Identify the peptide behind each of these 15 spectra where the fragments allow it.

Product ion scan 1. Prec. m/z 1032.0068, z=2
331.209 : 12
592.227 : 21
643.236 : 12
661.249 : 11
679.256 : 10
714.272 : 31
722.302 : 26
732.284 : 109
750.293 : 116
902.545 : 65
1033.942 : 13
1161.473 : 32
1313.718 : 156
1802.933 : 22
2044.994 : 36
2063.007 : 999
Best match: METETSAPGEQPK[+86.0368]FLGVR, probability 35%
Labelled peaks:
331.209	y3
902.545	y7
1313.718	y11
1802.933	y16
592.227	b5
679.256	b6
750.293	b7
1161.473	b11
661.249	b6-H2O
732.284	b7-H2O
722.302	a7
2063.007	p

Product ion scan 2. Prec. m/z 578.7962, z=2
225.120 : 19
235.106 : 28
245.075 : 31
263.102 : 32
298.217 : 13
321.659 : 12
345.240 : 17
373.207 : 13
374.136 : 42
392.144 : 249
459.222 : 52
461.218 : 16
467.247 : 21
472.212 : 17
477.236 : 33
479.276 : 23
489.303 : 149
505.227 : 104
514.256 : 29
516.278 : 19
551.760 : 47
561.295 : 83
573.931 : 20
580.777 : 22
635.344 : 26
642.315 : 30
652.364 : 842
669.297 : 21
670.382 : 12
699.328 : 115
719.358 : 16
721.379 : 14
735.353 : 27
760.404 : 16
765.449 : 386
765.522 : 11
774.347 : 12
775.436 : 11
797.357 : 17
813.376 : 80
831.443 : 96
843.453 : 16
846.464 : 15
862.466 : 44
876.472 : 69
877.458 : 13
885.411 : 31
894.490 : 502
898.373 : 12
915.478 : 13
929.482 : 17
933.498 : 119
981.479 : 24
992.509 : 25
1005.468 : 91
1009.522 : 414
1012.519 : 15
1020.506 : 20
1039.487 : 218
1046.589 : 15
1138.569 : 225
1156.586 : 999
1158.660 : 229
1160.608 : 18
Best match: FDEIYK[+86.0368]QK, probability 65% / FDEIYKQK[+86.0368], probability 25%
Too few site-determining ions to place the modification firmly.
From protein: Sulfotransferase 1C2 (Sult1c2, Q9D939) | Residues: 277-284
Labelled peaks, taking the likeliest candidate:
489.303	y3
652.364	y4
765.449	y5
894.490	y6
1009.522	y7
263.102	b2
392.144	b3
505.227	b4
635.344	y4-NH3
876.472	y6-H2O
877.458	y6-NH3
374.136	b3-H2O
235.106	a2
477.236	a4
1156.586	p
245.075	int(DE)

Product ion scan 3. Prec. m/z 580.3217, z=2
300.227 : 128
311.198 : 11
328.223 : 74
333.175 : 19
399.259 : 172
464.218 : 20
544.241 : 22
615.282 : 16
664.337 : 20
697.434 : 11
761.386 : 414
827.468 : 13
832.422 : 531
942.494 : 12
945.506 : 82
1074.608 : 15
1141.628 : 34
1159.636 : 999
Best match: K[+86.0368]LAPSLMDAK, probability 90%
Mass error: -2.6 ppm | From protein: Glycine N-acyltransferase-like protein Keg1 (Keg1, Q9DCY0) | Residues: 141-150 | Residues whose order the peaks leave open: S5-L6, A9-K10
Labelled peaks:
333.175	y3
464.218	y4
664.337	y6
761.386	y7
832.422	y8
945.506	y9
328.223	b2
399.259	b3
827.468	b7
942.494	b8
311.198	b2-NH3
300.227	a2
1159.636	p
544.241	int(PSLMD)
615.282	int(PSLMDA)

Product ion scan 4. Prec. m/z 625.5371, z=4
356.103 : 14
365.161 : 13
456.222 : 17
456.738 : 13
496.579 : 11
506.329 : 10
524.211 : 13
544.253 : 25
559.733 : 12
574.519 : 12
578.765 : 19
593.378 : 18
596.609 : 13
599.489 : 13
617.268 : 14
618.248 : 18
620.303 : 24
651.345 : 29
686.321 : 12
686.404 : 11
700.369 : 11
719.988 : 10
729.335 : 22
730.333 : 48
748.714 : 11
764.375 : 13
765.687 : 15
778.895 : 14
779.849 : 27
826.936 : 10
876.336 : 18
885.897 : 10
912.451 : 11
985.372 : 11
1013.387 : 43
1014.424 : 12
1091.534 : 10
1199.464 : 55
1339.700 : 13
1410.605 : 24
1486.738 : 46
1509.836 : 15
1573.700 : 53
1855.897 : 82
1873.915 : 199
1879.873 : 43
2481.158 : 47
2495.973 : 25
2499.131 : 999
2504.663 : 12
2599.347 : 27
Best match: GFHC[+57.0215]ESSAHWPIFK[+86.0368]WSHDGK, probability 35%
Labelled peaks:
456.222	y4
729.335	y6
1486.738	y11
719.988	y17^3
765.687	y18^3
876.336	b8
1013.387	b9
1199.464	b10
885.897	b14^2
2499.131	p

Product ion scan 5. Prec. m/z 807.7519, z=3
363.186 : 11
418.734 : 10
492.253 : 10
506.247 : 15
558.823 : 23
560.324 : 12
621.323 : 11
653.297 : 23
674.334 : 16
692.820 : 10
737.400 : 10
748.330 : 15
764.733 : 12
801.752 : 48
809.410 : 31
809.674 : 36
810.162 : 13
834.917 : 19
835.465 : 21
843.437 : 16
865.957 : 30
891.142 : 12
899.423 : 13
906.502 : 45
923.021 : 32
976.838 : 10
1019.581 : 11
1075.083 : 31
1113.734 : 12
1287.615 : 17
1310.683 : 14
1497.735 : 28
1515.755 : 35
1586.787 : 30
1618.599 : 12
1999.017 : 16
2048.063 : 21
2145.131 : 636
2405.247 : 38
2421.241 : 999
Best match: EFPGFLENQKDPLAVDK[+86.0368]IM[+15.9949]K, probability 35%
Labelled peaks:
835.465	y6
906.502	y7
1019.581	y8
558.823	y9^2
865.957	y14^2
2048.063	y17
2145.131	y18
1515.755	b13
1586.787	b14
843.437	b15^2
1287.615	b11-H2O
1497.735	b13-H2O
834.917	b15-NH3^2
801.752	p-H2O^3
2421.241	p

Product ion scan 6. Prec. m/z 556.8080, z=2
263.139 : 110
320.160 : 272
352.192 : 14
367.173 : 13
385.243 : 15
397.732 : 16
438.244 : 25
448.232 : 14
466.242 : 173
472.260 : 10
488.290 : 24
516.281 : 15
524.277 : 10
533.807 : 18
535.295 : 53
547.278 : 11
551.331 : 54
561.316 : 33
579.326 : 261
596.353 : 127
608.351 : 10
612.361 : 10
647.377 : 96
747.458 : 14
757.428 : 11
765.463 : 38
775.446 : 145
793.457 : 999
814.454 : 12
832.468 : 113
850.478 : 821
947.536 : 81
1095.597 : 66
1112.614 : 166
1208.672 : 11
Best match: HTGAVLK[+86.0368]GPF, probability 90%
Mass error: -1.0 ppm | From protein: Dolichyl-diphosphooligosaccharide--protein glycosyltransferase subunit 1 (Rpn1, Q91YQ5) | Residues: 253-262 | Residues whose order the peaks leave open: H1-A4
Labelled peaks:
263.139	y2
320.160	y3
647.377	y5
367.173	b4
466.242	b5
579.326	b6
793.457	b7
850.478	b8
947.536	b9
516.281	y4-H2O
448.232	b5-H2O
561.316	b6-H2O
775.446	b7-H2O
832.468	b8-H2O
438.244	a5
551.331	a6
765.463	a7
1112.614	p
385.243	int(LK[+86.0368]G)

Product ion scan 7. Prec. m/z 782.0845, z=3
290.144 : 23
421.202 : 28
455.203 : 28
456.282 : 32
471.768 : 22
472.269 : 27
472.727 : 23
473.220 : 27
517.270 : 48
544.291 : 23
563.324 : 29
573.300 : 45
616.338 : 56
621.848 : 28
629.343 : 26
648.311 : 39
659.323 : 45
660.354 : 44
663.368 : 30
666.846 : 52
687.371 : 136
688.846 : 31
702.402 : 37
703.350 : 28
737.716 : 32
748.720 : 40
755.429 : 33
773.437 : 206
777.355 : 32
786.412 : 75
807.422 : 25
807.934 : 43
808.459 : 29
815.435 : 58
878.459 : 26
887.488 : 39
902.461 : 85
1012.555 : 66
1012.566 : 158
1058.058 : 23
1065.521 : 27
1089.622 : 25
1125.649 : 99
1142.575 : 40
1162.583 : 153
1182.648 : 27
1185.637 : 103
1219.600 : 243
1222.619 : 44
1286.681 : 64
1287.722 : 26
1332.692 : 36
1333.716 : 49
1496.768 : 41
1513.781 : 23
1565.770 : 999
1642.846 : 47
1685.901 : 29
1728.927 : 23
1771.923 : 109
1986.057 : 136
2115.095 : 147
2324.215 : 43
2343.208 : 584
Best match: VISTTK[+72.0211]APAAIGPYSQAVQVDR, probability 80%
Labelled peaks:
290.144	y2
517.270	y4
616.338	y5
687.371	y6
815.435	y7
902.461	y8
1065.521	y9
1162.583	y10
1219.600	y11
1332.692	y12
666.846	y12^2
786.412	y15^2
1642.846	y16
702.402	b6
773.437	b7
1012.566	b10
1125.649	b11
563.324	b11^2
1728.927	b17
2115.095	y20-NH3
755.429	b7-H2O

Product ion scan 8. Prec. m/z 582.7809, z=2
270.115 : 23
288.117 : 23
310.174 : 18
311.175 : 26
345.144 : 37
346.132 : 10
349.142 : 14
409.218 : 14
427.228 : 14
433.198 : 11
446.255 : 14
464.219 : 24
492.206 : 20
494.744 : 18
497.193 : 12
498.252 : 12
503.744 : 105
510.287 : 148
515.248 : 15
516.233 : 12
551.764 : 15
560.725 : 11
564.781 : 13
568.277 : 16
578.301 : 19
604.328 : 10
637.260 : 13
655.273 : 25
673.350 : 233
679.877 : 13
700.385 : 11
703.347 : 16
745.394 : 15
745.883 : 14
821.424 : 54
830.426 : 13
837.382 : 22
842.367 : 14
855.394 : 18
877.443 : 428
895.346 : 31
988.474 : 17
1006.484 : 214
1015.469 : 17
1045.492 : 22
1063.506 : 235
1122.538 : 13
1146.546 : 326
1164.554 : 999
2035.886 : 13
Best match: TGEGFYK[+72.0211]YK, probability 75%
Labelled peaks:
310.174	y2
510.287	y3
673.350	y4
877.443	y6
1006.484	y7
503.744	y7^2
1063.506	y8
288.117	b3
492.206	b5
655.273	b6
855.394	b7
988.474	y7-H2O
494.744	y7-H2O^2
1045.492	y8-H2O
637.260	b6-H2O
837.382	b7-H2O
1164.554	p
568.277	int(GFYK[+72.0211])

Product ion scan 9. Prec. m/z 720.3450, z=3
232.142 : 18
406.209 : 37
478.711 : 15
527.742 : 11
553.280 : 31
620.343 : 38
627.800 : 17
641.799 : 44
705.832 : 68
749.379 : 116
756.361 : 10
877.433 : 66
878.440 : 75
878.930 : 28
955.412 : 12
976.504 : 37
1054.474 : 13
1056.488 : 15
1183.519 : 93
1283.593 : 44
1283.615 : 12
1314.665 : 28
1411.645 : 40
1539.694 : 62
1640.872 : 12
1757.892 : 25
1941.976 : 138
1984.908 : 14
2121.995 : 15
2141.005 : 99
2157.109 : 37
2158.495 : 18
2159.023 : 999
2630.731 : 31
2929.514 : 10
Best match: GC[+57.0215]WDSIHVVEVQEK[+86.0368]SSGR, probability 90%
Mass error: +0.9 ppm | From protein: F-actin-capping protein subunit beta (Capzb, P47757) | Residues: 146-163 | Residues whose order the peaks leave open: G1-C2, S5-V8
Labelled peaks:
232.142	y2
406.209	y4
620.343	y5
749.379	y6
877.433	y7
976.504	y8
553.280	y9^2
1640.872	y14
878.440	y15^2
1941.976	y16
955.412	b8
1054.474	b9
527.742	b9^2
1183.519	b10
641.799	b11^2
705.832	b12^2
1539.694	b13
1984.908	b17
2159.023	p

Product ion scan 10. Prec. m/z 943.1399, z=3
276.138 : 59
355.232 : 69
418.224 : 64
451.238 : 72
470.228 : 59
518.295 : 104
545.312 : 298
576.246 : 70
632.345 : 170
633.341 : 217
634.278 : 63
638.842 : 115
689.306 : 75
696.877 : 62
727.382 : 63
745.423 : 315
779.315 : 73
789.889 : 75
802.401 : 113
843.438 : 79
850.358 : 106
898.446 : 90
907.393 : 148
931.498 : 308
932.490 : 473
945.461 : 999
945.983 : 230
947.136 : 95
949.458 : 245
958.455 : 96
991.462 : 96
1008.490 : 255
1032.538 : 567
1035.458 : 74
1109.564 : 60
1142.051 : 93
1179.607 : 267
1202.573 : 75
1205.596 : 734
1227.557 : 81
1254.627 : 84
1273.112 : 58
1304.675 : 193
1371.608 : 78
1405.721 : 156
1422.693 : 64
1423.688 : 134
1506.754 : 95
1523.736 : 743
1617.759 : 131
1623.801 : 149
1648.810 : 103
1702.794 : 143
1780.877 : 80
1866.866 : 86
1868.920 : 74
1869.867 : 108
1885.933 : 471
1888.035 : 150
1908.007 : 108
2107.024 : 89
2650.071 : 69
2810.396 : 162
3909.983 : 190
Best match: IAVAAQNC[+57.0215]YK[+86.0368]VTN[+0.9840]GAFTGEISPGMIK, probability 40%
Labelled peaks:
545.312	y5
632.345	y6
745.423	y7
931.498	y9
1032.538	y10
1179.607	y11
1422.693	y14
1523.736	y15
355.232	b4
991.462	b9
1205.596	b10
1304.675	b11
1405.721	b12
1648.810	b15
898.446	b16^2
1142.051	b21^2

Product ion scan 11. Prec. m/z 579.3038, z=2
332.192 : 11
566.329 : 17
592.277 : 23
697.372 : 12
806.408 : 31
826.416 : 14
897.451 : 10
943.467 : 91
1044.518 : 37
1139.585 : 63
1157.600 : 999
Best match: LTHK[+86.0368]MEANK, probability 90%
Mass error: +1.7 ppm | From protein: Stathmin (Stmn1, P54227) | Residues: 101-109 | Residues whose order the peaks leave open: N8-K9
Labelled peaks:
332.192	y3
592.277	y5
806.408	y6
943.467	y7
1044.518	y8
566.329	b4
697.372	b5
826.416	b6
897.451	b7
1157.600	p

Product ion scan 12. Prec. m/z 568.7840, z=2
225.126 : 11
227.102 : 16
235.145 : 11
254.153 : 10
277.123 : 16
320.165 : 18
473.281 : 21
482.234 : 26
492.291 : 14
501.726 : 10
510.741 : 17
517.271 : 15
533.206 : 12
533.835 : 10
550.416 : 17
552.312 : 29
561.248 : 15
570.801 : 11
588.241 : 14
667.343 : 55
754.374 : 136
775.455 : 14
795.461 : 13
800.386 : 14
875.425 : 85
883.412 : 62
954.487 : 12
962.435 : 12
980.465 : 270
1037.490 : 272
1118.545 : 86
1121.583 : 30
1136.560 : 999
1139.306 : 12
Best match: VGPESDK[+86.0368]YR, probability 90%
Mass error: +2.2 ppm | From protein: Fibrinogen gamma chain (Fgg, Q8VCM7) | Residues: 292-300 | Residues whose order the peaks leave open: K7-Y8
Labelled peaks:
552.312	y3
667.343	y4
754.374	y5
883.412	y6
980.465	y7
1037.490	y8
254.153	b3
962.435	b8
482.234	y7-NH3^2
510.741	y8-NH3^2
1136.560	p

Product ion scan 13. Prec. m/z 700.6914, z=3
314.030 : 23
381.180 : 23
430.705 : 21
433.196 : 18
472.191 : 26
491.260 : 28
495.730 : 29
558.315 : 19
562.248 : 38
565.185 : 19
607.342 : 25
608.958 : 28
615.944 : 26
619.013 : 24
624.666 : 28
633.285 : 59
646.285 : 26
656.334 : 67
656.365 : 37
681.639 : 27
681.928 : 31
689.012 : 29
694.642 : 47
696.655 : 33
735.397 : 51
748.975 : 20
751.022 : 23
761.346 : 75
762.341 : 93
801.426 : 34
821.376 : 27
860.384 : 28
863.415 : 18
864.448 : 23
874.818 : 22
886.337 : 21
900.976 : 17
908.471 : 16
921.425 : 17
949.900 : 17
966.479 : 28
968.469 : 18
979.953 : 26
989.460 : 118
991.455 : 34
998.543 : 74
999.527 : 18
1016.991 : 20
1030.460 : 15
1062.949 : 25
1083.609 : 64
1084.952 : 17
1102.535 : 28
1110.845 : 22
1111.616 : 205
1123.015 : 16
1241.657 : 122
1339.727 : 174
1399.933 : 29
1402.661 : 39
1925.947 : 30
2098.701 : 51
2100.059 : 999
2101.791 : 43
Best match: RQEIEQK[+86.0368]LEVQAEEER, probability 90%
Mass error: +1.4 ppm | From protein: Pinin (Pnn, O35691) | Residues: 169-184 | Residues whose order the peaks leave open: R1-E5, Q6-K7
Labelled peaks:
433.196	y3
562.248	y4
633.285	y5
761.346	y6
381.180	y6^2
430.705	y7^2
989.460	y8
1102.535	y9
656.334	b5
998.543	b7
1111.616	b8
1339.727	b10
1925.947	b15
491.260	b7-NH3^2
2100.059	p

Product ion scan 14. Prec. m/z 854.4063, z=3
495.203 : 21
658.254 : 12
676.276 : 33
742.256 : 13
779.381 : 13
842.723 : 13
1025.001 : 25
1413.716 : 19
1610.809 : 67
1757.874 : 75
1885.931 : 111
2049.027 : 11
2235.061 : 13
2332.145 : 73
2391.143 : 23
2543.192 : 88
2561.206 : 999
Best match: GDGPWYQFPTPEK[+86.0368]EFIDHSPK, probability 35%
Labelled peaks:
1610.809	y13
1757.874	y14
1885.931	y15
2049.027	y16
1025.001	y16^2
2235.061	y17
2332.145	y18
676.276	b6
495.203	b5-H2O
658.254	b6-H2O
2561.206	p

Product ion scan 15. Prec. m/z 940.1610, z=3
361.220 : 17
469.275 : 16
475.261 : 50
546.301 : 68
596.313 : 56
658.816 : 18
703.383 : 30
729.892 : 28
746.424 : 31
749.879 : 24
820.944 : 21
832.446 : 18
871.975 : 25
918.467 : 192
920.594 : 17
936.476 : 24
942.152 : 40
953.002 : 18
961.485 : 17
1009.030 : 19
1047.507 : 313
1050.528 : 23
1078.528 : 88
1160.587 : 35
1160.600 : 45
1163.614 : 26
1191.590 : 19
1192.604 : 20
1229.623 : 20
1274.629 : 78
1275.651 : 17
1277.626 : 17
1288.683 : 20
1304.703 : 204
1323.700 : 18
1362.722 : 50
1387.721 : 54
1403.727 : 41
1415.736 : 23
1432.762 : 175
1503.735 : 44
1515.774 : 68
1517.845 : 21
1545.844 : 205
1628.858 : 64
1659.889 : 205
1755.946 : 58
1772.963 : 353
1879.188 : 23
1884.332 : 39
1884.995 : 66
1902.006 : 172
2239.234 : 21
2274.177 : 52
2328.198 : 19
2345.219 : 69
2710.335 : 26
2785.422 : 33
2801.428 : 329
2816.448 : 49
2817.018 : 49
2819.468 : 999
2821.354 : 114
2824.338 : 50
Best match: GHLDNISNNLLIGAINIENGK[+72.0211]ANSVR, probability 40%
Labelled peaks:
361.220	y3
475.261	y4
546.301	y5
746.424	y6
1078.528	b10
1191.590	b11
596.313	b11^2
1304.703	b12
1432.762	b14
1545.844	b15
1659.889	b16
1772.963	b17
1902.006	b18
1229.623	b23^2
1415.736	b14-NH3
1755.946	b17-NH3
1884.995	b18-NH3
1163.614	b22-H2O^2
1050.528	a10
1517.845	a15

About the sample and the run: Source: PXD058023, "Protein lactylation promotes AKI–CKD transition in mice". This sample is of Mus musculus origin. Protease used: trypsin. These spectra were measured on timsTOF Pro. The peak lists were processed by MaxQuant, which moves fragments of known charge to their 1+ m/z.